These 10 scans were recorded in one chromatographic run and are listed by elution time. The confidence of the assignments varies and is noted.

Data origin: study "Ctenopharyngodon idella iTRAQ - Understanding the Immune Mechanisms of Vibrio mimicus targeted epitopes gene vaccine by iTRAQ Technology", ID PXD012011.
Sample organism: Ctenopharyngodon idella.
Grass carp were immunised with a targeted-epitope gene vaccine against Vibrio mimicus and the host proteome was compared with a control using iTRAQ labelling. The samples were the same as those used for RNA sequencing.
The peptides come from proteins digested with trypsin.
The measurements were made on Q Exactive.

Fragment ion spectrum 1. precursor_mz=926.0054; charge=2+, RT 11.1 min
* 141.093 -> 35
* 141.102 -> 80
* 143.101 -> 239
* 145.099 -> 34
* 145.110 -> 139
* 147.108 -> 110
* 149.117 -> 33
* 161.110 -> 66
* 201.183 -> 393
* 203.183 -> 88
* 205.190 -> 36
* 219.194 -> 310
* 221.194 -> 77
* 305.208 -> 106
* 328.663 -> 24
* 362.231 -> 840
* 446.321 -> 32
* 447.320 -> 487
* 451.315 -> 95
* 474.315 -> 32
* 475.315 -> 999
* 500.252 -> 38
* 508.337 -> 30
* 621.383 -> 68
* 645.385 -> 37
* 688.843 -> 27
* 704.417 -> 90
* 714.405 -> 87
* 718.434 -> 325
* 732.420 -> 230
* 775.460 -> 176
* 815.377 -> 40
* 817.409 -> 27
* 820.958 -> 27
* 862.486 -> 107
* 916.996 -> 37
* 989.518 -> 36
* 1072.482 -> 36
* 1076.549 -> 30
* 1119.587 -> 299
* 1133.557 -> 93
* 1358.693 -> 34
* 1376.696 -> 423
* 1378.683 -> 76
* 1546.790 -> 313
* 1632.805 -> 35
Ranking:
1) [+304.2054]-GLP[+15.9949]GSP[+15.9949]GSSGPP[+15.9949]GK[+304.2054]: leaning, 75%
Peak identities:
  305.208 cleaved tag
  362.231 b1
  447.320 a2
  451.315 y1
  475.315 b2
  508.337 y2
  621.383 y3
  645.385 b4
  688.843 y12^2
  704.417 a5
  714.405 b5-18
  718.434 y4
  732.420 b5
  775.460 y5
  862.486 y6
  916.996 parent-18^2
  989.518 b8
  1076.549 b9
  1119.587 y9
  1133.557 b10
  1358.693 y12-18
  1376.696 y12

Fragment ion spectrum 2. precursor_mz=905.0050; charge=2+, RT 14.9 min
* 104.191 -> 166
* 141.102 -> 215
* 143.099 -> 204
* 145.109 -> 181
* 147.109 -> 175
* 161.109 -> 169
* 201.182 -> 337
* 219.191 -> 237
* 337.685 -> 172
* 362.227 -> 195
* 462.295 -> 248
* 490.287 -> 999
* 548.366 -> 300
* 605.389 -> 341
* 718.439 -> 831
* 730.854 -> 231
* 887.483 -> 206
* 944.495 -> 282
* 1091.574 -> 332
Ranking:
1) [+304.2054]-GQP[+15.9949]GNIGFP[+15.9949]GPK[+304.2054]: leaning, 70%
Peak identities:
  362.227 b1
  462.295 a2
  490.287 b2
  548.366 y2
  605.389 y3
  718.439 y4
  887.483 b6
  944.495 b7
  1091.574 b8

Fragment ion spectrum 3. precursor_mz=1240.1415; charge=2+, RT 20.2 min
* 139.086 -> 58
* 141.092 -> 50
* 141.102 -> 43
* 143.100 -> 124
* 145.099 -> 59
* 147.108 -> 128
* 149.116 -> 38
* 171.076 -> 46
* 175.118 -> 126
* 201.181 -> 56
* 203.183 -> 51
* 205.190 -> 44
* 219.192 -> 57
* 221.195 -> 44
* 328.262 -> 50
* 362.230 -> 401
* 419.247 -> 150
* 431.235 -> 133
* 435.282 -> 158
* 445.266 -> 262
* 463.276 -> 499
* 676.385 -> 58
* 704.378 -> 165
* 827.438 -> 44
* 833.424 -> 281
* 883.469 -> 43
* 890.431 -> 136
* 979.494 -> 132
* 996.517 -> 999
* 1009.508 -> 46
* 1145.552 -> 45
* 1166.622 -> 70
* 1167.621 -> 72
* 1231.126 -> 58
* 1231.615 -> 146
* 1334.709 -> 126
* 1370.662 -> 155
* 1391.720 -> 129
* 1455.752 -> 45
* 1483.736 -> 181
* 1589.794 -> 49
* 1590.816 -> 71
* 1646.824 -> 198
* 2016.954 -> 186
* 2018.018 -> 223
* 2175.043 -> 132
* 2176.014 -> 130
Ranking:
1) [+304.2054]-GTP[+15.9949]GAEGPTGPAGIP[+15.9949]GPQGIAGQR: leaning, 70%
Peak identities:
  171.076 int. P[+15.9949]G
  175.118 y1
  362.230 b1
  431.235 y4
  435.282 a2
  445.266 b2-18
  463.276 b2
  676.385 a5
  704.378 b5
  833.424 b6
  883.469 y9
  890.431 b7
  979.494 y10-17
  996.517 y10
  1145.552 b10
  1166.622 y12
  1167.621 y12 M+1
  1231.126 parent-18^2
  1231.615 parent-17^2
  1334.709 y14
  1370.662 b13
  1391.720 y15
  1483.736 b14
  1646.824 y18
  2016.954 y22

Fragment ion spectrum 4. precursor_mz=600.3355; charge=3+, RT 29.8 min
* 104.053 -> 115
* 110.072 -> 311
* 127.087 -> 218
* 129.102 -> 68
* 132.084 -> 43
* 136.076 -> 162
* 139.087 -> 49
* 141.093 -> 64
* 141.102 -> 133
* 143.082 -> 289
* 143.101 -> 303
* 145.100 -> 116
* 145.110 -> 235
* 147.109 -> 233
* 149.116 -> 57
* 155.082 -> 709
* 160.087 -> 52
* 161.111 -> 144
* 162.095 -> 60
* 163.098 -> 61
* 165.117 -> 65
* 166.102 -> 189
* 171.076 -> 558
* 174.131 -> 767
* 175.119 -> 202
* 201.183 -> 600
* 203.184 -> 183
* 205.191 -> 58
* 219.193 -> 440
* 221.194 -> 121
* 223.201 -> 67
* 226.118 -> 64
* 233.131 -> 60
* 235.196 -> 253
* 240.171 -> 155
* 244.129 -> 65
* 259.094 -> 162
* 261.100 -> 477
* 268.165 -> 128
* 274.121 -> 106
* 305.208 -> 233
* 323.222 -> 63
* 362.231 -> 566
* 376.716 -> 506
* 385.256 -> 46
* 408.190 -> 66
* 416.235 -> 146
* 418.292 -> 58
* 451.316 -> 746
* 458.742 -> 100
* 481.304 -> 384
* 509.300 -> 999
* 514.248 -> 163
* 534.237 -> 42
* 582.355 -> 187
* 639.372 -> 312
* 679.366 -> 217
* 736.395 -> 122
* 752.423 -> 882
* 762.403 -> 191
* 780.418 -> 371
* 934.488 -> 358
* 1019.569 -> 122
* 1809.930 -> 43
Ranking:
1) [+304.2054]-GFP[+15.9949]GTPGLP[+15.9949]GMK[+304.2054]: leaning, 75%
Peak identities:
  104.053 immonium M
  268.165 int. PGL
  305.208 cleaved tag
  362.231 b1
  376.716 y4^2
  451.316 y1
  481.304 a2
  509.300 b2
  582.355 y2
  639.372 y3
  679.366 b4
  752.423 y4
  762.403 b5-18
  780.418 b5
  934.488 b7

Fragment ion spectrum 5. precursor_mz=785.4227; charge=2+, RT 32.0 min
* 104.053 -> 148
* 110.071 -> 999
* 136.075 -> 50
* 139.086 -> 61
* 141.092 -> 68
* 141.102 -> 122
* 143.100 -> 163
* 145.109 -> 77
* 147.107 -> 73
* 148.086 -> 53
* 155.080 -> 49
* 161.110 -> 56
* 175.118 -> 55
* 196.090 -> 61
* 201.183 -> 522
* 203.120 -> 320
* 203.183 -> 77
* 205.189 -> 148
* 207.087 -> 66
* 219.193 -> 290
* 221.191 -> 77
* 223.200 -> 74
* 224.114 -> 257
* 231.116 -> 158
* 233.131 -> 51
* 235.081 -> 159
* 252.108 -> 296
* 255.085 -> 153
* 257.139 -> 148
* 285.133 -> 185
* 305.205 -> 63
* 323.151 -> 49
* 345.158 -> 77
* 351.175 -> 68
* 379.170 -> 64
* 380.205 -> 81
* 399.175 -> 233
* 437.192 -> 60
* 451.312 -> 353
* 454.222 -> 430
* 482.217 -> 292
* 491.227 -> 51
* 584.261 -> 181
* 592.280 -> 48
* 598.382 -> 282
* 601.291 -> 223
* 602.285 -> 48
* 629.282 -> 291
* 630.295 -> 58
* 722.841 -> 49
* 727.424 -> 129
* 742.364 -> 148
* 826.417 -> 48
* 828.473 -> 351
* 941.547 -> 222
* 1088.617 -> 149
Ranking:
1) MVNHFITEFK[+304.2054]: confident, 99%
Peak identities:
  104.053 immonium M
  110.071 immonium H
  203.120 a2
  224.114 int. NH-28
  231.116 b2
  252.108 int. NH
  257.139 int. HF-28
  285.133 int. HF
  345.158 b3
  351.175 int. VNH
  399.175 int. NHF
  451.312 y1
  454.222 a4
  482.217 b4
  598.382 y2
  601.291 a5
  629.282 b5
  727.424 y3
  742.364 b6
  828.473 y4
  941.547 y5
  1088.617 y6

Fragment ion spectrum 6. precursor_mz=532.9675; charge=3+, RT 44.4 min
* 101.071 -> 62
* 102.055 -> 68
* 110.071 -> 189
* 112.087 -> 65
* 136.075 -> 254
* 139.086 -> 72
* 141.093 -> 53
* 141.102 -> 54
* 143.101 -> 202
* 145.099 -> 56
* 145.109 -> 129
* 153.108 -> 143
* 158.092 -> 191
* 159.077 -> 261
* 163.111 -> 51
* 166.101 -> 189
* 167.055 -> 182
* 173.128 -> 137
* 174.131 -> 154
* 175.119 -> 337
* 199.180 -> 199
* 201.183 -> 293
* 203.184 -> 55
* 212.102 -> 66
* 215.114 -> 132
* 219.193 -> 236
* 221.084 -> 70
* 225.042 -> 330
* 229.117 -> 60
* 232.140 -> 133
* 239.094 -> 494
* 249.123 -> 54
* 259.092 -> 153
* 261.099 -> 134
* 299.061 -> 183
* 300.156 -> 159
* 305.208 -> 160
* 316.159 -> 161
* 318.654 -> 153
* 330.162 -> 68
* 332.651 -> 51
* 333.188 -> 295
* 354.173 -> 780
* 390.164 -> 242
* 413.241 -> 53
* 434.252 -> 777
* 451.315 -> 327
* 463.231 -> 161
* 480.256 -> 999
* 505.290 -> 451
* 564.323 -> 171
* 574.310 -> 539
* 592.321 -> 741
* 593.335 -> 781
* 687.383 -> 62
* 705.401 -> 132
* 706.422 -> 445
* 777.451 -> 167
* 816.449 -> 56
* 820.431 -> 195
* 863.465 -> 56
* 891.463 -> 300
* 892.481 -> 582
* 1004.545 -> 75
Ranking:
1) [+304.2054]-EASIN[+0.9840]ALIFTGR: confident, 99%
Peak identities:
  102.055 immonium E
  112.087 immonium R-17
  158.092 y1-17
  159.077 int. AS
  175.119 y1
  215.114 y2-17
  229.117 int. IN[+0.9840]
  232.140 y2
  249.123 int. FT
  300.156 int. IN[+0.9840]A
  305.208 cleaved tag
  316.159 y3-17
  333.188 y3
  434.252 b1
  463.231 y4-17
  480.256 y4
  505.290 b2
  564.323 a3
  574.310 b3-18
  592.321 b3
  593.335 y5
  687.383 b4-18
  705.401 b4
  706.422 y6
  777.451 y7
  820.431 b5
  891.463 b6
  892.481 y8
  1004.545 b7

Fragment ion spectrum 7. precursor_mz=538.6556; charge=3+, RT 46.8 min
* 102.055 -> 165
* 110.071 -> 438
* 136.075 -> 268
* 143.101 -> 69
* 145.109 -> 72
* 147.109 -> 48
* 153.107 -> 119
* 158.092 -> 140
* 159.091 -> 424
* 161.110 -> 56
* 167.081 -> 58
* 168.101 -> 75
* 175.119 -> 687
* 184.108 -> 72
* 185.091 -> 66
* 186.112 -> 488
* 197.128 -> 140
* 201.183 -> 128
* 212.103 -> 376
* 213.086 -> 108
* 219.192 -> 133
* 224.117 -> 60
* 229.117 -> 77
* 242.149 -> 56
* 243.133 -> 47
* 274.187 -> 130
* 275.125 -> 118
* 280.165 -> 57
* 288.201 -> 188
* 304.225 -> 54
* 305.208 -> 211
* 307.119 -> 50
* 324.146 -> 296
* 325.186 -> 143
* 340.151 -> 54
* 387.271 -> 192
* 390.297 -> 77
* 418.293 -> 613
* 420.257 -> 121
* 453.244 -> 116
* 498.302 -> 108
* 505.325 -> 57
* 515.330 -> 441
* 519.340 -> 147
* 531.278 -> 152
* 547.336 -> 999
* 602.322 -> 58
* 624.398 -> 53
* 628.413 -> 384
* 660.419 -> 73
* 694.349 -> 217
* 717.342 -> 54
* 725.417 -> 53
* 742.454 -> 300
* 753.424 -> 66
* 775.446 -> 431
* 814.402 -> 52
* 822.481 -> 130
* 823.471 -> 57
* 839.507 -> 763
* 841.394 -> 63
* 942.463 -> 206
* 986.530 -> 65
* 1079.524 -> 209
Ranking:
1) [+304.2054]-LEIDPNIQIVR: confident, 99%
Peak identities:
  102.055 immonium E
  158.092 y1-17
  175.119 y1
  184.108 int. PN-28
  185.091 int. DP-28
  212.103 int. PN
  213.086 int. DP
  229.117 int. ID
  242.149 int. IQ
  243.133 int. EI
  274.187 y2
  325.186 int. PNI
  387.271 y3
  390.297 a1
  418.293 b1
  420.257 y7^2
  453.244 int. PNIQ
  498.302 y4-17
  515.330 y4
  519.340 a2
  547.336 b2
  628.413 y5
  660.419 b3
  725.417 y6-17
  742.454 y6
  775.446 b4
  822.481 y7-17
  839.507 y7
  986.530 b6

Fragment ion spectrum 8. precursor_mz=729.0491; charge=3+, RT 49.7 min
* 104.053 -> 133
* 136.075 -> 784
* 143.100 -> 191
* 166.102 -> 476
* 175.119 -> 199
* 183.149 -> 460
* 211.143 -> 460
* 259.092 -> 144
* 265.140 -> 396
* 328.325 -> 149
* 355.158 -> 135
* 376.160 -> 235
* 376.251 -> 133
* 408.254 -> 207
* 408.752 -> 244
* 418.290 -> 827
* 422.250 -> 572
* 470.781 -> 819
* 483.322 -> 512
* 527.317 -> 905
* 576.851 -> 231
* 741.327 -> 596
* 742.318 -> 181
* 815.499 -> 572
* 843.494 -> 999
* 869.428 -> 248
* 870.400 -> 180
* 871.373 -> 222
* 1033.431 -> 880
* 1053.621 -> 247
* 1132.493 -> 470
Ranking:
1) [+304.2054]-RPEGVPLVYESFNW[+31.9898]R: tentative, 40%
Peak identities:
  136.075 immonium Y
  175.119 y1
  183.149 int. PL-28
  211.143 int. PL
  376.160 y2-17
  422.250 b5^2
  470.781 b6^2
  527.317 b7^2
  576.851 b8^2
  741.327 y5
  815.499 a5
  843.494 b5
  1033.431 y7
  1053.621 b7
  1132.493 y8

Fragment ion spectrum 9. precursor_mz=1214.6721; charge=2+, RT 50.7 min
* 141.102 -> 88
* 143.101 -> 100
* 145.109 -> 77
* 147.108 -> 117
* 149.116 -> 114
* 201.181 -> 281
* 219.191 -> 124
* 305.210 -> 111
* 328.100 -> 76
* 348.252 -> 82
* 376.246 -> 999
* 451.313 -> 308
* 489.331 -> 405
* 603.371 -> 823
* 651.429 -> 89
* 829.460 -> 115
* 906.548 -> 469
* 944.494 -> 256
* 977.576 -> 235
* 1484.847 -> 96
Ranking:
1) [+304.2054]-AINPEN[+0.9840]GFFGVAPGTSLK[+304.2054]: fairly confident, 90%
Peak identities:
  305.210 cleaved tag
  348.252 a1
  376.246 b1
  451.313 y1
  489.331 b2
  603.371 b3
  651.429 y3
  829.460 b5
  906.548 y6
  944.494 b6
  977.576 y7
  1484.847 y12

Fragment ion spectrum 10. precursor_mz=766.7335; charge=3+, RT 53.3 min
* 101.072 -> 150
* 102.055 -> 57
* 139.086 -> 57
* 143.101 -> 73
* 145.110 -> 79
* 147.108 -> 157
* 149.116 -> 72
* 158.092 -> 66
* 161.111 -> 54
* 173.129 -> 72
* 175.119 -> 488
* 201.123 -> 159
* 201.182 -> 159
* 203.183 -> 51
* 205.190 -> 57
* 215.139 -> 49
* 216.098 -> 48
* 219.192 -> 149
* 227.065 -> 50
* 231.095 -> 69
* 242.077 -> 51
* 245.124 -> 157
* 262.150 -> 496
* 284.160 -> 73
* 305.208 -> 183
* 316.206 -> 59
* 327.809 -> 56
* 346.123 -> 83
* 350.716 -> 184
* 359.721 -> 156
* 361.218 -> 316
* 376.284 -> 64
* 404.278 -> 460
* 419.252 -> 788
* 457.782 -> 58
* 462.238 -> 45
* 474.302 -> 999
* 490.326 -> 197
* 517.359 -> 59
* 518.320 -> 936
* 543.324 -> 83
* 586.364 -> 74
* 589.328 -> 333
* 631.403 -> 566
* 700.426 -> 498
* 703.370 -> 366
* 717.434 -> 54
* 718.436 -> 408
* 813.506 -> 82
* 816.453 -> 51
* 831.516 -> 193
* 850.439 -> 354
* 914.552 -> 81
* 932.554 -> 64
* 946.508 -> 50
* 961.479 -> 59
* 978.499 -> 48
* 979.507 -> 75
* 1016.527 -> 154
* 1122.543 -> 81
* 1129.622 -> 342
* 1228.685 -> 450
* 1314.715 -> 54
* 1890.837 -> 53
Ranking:
1) [+304.2054]-NVLSLTEDGSQFNN[+0.9840]LVSR: confident, 99%
Peak identities:
  101.072 immonium Q
  102.055 immonium E
  158.092 y1-17
  173.129 int. LS-28
  175.119 y1
  201.123 int. LS
  215.139 int. LT
  216.098 int. SQ
  231.095 int. TE
  245.124 y2-17
  262.150 y2
  346.123 int. TED
  361.218 y3
  419.252 b1
  474.302 y4
  490.326 a2
  518.320 b2
  589.328 y5
  631.403 b3
  700.426 b4-18
  703.370 y6
  718.436 b4
  813.506 b5-18
  831.516 b5
  850.439 y7
  914.552 b6-18
  932.554 b6
  961.479 y8-17
  978.499 y8
  1122.543 y10